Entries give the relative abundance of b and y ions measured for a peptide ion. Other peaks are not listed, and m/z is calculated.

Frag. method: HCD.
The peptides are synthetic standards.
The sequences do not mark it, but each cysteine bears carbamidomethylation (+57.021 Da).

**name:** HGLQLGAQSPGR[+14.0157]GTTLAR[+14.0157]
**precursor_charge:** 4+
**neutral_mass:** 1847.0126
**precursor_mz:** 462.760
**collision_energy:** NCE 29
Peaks
[189.135 100] [y1]
[195.088 50] [b2]
[218.619 90] [b4++]
[260.172 20] [y2]
[275.161 120] [b5++]
[303.672 230] [b6++]
[308.172 90] [b3]
[319.526 130] [y9+++]
[339.190 60] [b7++]
[348.537 20] [y10+++]
[414.902 90] [y12+++]
[430.259 90] [y8++]
[436.230 819] [b4]
[478.785 899] [y9++]
[514.290 20] [y15+++]
[522.301 999] [y10++]
[549.314 120] [b5]
[586.331 799] [y11++]
[606.336 529] [b6]
[621.849 529] [y12++]
[632.373 30] [y6]
[650.360 440] [y13++]
[677.373 180] [b7]
[706.902 30] [y14++]
[805.432 20] [b8]
END

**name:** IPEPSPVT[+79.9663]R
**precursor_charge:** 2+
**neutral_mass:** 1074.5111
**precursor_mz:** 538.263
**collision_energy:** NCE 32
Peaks
[175.119 270] [y1]
[211.144 649] [b2]
[276.631 40] [y4++]
[340.187 699] [b3]
[368.673 290] [y6++]
[481.721 480] [y8++]
[524.271 40] [b5]
[552.254 180] [y4]
[736.339 999] [y6]
[962.434 130] [y8]
END

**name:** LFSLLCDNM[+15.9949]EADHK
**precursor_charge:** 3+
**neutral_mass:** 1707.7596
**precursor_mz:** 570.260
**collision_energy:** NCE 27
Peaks
[147.113 30] [y1]
[261.160 220] [b2]
[284.172 110] [y2]
[348.192 90] [b3]
[399.199 40] [y3]
[430.682 20] [y7++]
[461.276 20] [b4]
[470.236 50] [y4]
[488.195 20] [y8++]
[568.211 260] [y9++]
[599.278 40] [y5]
[624.753 450] [y10++]
[681.295 140] [y11++]
[724.811 999] [y12++]
[746.314 20] [y6]
[798.345 260] [y13++]
[860.357 70] [y7]
[975.384 110] [y8]
[1135.414 180] [y9]
[1248.498 70] [y10]
END

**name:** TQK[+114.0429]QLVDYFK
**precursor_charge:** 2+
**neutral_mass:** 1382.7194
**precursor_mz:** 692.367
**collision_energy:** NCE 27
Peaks
[147.113 200] [y1]
[230.114 539] [b2]
[294.181 290] [y2]
[457.245 370] [y3]
[464.248 10] [b7++]
[472.251 440] [b3]
[545.780 20] [b8++]
[572.271 609] [y4]
[577.814 579] [y8++]
[600.310 100] [b4]
[619.314 20] [b9++]
[641.843 130] [y9++]
[671.340 410] [y5]
[713.394 110] [b5]
[784.424 470] [y6]
[812.462 180] [b6]
[912.483 579] [y7]
[927.489 140] [b7]
[1090.553 100] [b8]
[1154.620 999] [y8]
[1237.621 80] [b9]
END

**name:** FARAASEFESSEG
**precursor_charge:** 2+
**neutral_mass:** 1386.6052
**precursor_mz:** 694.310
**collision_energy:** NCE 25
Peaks
[205.082 260] [y2]
[219.113 20] [b2]
[292.114 300] [y3]
[375.214 50] [b3]
[379.146 270] [y4]
[440.719 120] [b8++]
[446.251 30] [b4]
[505.241 629] [b9++]
[508.189 90] [y5]
[517.288 190] [b5]
[548.757 330] [b10++]
[592.273 100] [b11++]
[604.320 70] [b6]
[655.257 70] [y6]
[656.794 180] [b12++]
[733.363 450] [b7]
[784.300 20] [y7]
[880.431 490] [b8]
[1009.474 999] [b9]
[1096.506 619] [b10]
[1183.538 460] [b11]
END

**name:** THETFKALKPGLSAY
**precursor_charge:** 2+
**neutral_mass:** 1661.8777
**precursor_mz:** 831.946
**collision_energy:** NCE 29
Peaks
[182.081 60] [y1]
[239.114 999] [b2]
[253.118 30] [y2]
[340.150 30] [y3]
[368.156 549] [b3]
[469.204 190] [b4]
[607.309 689] [y6]
[616.273 110] [b5]
[648.372 30] [y12++]
[662.375 90] [b12++]
[705.891 80] [b13++]
[712.893 90] [y13++]
[735.404 200] [y7]
[741.409 130] [b14++]
[744.367 90] [b6]
[781.422 100] [y14++]
[815.405 130] [b7]
[848.488 80] [y8]
[919.525 140] [y9]
[928.489 190] [b8]
[1047.620 120] [y10]
[1056.584 100] [b9]
[1194.688 60] [y11]
[1295.736 110] [y12]
[1323.742 10] [b12]
[1424.778 100] [y13]
END